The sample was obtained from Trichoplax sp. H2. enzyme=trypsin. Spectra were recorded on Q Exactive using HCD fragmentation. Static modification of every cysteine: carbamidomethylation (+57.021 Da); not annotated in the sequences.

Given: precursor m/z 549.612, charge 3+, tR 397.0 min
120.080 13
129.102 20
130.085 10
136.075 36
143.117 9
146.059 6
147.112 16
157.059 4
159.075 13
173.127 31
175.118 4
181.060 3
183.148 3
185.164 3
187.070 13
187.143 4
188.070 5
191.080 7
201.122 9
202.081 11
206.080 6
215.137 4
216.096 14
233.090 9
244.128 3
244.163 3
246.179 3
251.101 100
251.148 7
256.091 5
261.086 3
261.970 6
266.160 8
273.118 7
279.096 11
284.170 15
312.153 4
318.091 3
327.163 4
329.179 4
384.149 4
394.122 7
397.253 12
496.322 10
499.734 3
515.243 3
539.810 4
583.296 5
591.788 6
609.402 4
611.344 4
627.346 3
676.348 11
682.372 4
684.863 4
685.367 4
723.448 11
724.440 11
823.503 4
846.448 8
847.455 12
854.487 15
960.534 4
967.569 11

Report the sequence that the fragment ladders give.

The precursor's neutral mass is 1645.814 Da, given m/z 549.612 and charge 3+.

In the y series, reading runs from the C-terminus and begins at water plus a proton (19.018):
y1 147.112: +128.094 = K
y2 284.170: +137.058 = H
y3 397.253: +113.083 = L/I
y4 496.322: +99.069 = V
y5 609.402: +113.080 = L/I
y6 723.448: +114.046 = N
y7 854.487: +131.039 = M
y8 967.569: +113.082 = L/I
What is left from the last y ion to MH+: 679.25 = a gap of unknown composition

b series, N-terminal end first, starting from the mass of a proton (1.007):
b2 279.096: +278.089 = a gap (could be D + Y, or M + M(+15.99), in either order)
b3 394.122: +115.026 = D

b 394.122 plus y 967.569 differs from the neutral mass plus two protons by 286.14 = a gap of unknown composition

Together the steps give [278.089 Da]D[286.14 Da]LMNLVLHK, with each open stretch written as its mass. I and L are not distinguished.

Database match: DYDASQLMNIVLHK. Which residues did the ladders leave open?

278.089: DY, 278.090 by calculation
286.14: ASQ, 286.128 by calculation
Whole peptide: calculated 1645.813 Da, measured 1645.814.

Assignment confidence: very high, 99%
Marked peaks: 147.112: y1 +K, 284.170: y2 +H, 397.253: y3 +L, 496.322: y4 +V, 609.402: y5 +I, 723.448: y6 +N, 854.487: y7 +M, 967.569: y8 +L, 627.346: y11²⁺ +ASQ, 684.863: y12²⁺ +D, 279.096: b2 +DY, 394.122: b3 +D, 129.102: y1-H2O, 130.085: y1-NH3, 266.160: y2-H2O, 539.810: y9-NH3²⁺, 676.348: y12-NH3²⁺, 261.086: b2-H2O, 251.101: a2, 159.075: internal AS, 187.070: internal DA, 216.096: internal SQ, 251.148: internal LH, 329.179: internal SQL, 136.075: imm Y, 685.367: y12²⁺ M+1